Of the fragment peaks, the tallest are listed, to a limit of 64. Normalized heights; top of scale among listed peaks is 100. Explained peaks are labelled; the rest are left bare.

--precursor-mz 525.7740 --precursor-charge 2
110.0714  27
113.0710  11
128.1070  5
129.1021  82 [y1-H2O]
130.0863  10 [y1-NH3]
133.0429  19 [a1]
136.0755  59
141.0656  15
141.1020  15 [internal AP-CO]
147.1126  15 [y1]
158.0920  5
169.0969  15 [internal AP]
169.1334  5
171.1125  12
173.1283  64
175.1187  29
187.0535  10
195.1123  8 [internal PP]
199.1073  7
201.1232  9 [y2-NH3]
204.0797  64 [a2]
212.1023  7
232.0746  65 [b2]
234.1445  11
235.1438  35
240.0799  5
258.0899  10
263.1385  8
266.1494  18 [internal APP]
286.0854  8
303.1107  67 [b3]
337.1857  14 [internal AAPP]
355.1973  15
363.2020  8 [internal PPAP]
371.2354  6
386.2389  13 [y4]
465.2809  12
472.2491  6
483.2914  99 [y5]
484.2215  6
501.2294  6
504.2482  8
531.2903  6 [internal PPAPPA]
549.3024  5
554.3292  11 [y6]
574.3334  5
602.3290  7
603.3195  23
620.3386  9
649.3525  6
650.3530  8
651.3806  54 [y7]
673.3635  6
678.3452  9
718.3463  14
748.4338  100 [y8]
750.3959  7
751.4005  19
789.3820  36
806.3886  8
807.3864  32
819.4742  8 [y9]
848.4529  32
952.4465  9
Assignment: C(cam)AAPPAPPAAK [99%]
PTMs: carbamidomethylation on C1
Elemental formula: C46H75N13O13S
Calculated mass: 1049.5328 Da
Precursor mass error: +0.6 ppm
Backbone bonds with an ion: 7 of 10
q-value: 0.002
Observed mass: 1049.533 Da
Residues the ladder does not order: C1-A2, P8-A10

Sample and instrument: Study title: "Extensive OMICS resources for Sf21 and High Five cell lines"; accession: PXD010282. Organisms in this study: Spodoptera frugiperda and Trichoplusia ni. The sample: strain: Sf21; material: cells; extract: tryptic peptides, high pH reversed-phase prefractionated; method: MaxQuant Andromeda peak list, HCD FTMS. The protease used was trypsin. Fragment peaks have been charge-reduced to 1+ wherever their charge could be determined.